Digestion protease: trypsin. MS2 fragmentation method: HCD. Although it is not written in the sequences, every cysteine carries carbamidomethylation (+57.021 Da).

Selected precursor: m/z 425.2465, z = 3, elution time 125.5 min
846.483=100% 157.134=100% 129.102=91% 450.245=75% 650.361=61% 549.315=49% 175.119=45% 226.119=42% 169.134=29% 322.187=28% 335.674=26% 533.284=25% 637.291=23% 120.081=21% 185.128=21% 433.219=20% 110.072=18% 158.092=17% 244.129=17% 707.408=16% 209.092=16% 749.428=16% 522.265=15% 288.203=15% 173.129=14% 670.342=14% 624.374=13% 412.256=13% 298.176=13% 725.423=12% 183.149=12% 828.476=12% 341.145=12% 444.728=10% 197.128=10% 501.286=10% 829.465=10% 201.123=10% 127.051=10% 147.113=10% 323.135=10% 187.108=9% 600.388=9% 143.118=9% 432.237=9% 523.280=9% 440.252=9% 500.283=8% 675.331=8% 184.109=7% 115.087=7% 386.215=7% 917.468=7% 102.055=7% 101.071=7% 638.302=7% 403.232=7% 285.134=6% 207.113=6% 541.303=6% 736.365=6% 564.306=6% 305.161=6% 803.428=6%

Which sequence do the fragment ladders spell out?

At charge 3+, a precursor m/z of 425.2465 gives a neutral mass of 1272.718 Da.

y series, C-terminal end first, starting from the mass of water plus a proton (19.018):
y1 175.119: +156.101 = R
y2 322.187: +147.068 = F
y3 450.245: +128.058 = Q
y4 549.315: +99.070 = V
y5 650.361: +101.046 = T
y6 749.428: +99.067 = V
y7 846.483: +97.055 = P
Delta mass, final y ion to intact peptide (MH+): 427.24 = a stretch of undetermined residues

The b series goes from the N-terminus, and its starting value is a proton (1.007):
b2 185.128: +184.121 = possibly A + L/I (order not shown)
b? 624.374: +439.246 = a stretch of undetermined residues
b? 725.423: +101.049 = T

Given the precursor mass, the b ion at 185.128 and the y ion at 846.483 break bonds that are 243.12 apart: possibly D + K, or R + S (order not shown)

The steps fix <gap 184.121><gap 243.12>PVTVQFR, where a mass stands for residues that they leave open.

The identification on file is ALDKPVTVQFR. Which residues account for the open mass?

AL weighs 184.121, for the gap of 184.121.
DK weighs 243.122, for the gap of 243.12.
Its calculated mass is 1272.719 Da, and the precursor gives 1272.718.

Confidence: confident
Assigned peaks: 175.12 y1, 322.19 y2, 450.25 y3, 549.32 y4, 650.36 y5, 749.43 y6, 846.48 y7, 185.13 b2, 624.37 b6, 725.42 b7, 158.09 y1-NH3, 305.16 y2-NH3, 432.24 y3-H2O, 433.22 y3-NH3, 828.48 y7-H2O, 707.41 b7-H2O, 541.30 b10-H2O++, 157.13 a2, 169.13 internal-PV-CO, 173.13 internal-VT-CO, 197.13 internal-PV, 201.12 internal-VT, 244.13 internal-DK, 298.18 internal-PVT, 440.25 internal-DKPV, 101.07 immonium Q, 120.08 immonium F